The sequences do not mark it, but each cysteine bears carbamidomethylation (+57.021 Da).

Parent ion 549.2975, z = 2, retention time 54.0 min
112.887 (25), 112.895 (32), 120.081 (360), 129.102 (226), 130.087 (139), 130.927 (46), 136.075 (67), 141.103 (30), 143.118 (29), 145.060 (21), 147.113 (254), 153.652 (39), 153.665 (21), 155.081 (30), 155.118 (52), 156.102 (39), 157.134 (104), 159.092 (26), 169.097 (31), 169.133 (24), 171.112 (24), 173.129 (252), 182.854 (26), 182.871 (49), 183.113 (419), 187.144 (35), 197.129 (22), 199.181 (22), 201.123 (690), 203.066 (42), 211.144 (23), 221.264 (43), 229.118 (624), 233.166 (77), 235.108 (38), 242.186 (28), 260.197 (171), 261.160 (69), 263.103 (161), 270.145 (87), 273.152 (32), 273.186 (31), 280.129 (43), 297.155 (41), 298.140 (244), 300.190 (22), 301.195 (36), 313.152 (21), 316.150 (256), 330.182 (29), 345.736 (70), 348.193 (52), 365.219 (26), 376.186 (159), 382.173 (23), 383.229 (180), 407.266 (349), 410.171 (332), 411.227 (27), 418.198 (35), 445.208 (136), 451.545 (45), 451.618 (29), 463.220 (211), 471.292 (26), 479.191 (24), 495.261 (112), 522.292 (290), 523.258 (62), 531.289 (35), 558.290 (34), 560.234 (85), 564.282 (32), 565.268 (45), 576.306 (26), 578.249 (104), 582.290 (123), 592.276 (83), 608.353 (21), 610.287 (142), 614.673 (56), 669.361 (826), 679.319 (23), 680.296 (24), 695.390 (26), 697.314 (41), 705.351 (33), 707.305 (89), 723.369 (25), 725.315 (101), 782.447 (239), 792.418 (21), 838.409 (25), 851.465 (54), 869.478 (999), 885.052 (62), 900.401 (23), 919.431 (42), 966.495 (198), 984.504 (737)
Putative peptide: LDSLFDFIK, probability 99%
Modifications: none
Elemental formula: C53H80N10O15
Theoretical neutral mass: 1096.5805 Da
Mass error: -0.0 ppm
Backbone bonds with an ion: 8 of 8
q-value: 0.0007
Protein: Protein disulfide-isomerase (PDI1, P17967)
Residues: 473-481
Taxon: Saccharomyces cerevisiae
Specificity: one end was not made by the enzyme
Peak labels:
  869.478 y7
  669.361 y5
  984.504 y8
  201.123 a2
  229.118 b2
  120.081 imm(F)
  407.266 y3
  410.171 int(FDF)
  522.292 y4
  316.150 b3
  147.113 y1
  298.140 b3-H2O
  782.447 y6
  129.102 y1-H2O
  463.220 int(DSLF)
  966.495 y8-H2O
  260.197 y2
  263.103 int(FD)
  376.186 int(LFD)
  130.087 y1-NH3
  233.166 int(LF-CO)
  261.160 int(LF)
  523.258 int(LFDF)
  851.465 y7-H2O
  348.193 int(SLF)
  203.066 int(DS)
  235.108 int(FD-CO)
  558.290 b5-H2O
  330.182 int(SLF-H2O)
  242.186 y2-H2O
  411.227 b4-H2O
  576.306 b5

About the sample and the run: Sample from Saccharomyces cerevisiae. The sample: material: affinity-purified protein complexes from cell lysate; medium: YPD rich medium; time: grown to OD600 1.0; extract: anti-FLAG or IgG bead affinity purification, on-bead trypsin digest. Proteolysis was carried out with trypsin. Instrument: Q Exactive HF (fragmentation by HCD).